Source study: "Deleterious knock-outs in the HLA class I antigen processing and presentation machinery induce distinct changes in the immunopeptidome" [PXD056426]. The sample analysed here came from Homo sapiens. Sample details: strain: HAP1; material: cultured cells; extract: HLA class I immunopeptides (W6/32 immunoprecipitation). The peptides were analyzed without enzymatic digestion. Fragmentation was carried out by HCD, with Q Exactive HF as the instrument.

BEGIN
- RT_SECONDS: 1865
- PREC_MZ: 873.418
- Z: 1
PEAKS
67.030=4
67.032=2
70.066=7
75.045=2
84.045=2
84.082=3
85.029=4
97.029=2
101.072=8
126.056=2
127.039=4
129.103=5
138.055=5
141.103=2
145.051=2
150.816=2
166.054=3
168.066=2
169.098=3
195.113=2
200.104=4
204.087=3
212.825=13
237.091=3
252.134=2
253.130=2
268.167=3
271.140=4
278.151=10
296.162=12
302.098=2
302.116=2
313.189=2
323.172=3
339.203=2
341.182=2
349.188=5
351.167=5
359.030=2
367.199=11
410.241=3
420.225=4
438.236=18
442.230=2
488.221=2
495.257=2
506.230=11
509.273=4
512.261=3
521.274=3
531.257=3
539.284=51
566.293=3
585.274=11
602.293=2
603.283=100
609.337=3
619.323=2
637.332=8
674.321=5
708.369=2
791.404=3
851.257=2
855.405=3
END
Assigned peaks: 166.054 is y1 +M(ox) | 237.091 is y2 +A | 506.230 is y5 +PTA | 603.283 is y6 +P | 674.321 is y7 +A | 200.104 is b2 +QA | 271.140 is b3 +A | 566.293 is b6 +PPT | 637.332 is b7 +A | 708.369 is b8 +A | 442.230 is y5-64 | 488.221 is y5-18 | 539.284 is y6-64 | 585.274 is y6-18 | 351.167 is b4-17 | 619.323 is b7-18 | 101.072 is a1 | 609.337 is a7 | 855.405 is precursor-18 | 141.103 is int(AP-28) | 169.098 is int(AP) | 195.113 is int(PP) | 278.151 is int(PPT-18) | 296.162 is int(PPT) | 341.182 is int(PTAA) | 367.199 is int(APPT) | 438.236 is int(PPTAA) | 70.066 is imm(P) | 84.045 is imm(Q-17)
Sequences that fit:
- QAAPPTAAM(ox), 99%
Formula: C36H60N10O13S | Explained intensity: 74% | Cleavages seen: 6 of 8 | Taxon: Homo sapiens | Measured neutral mass: 872.411 Da | Residues the ladder does not order: Q1-A2, P5-T6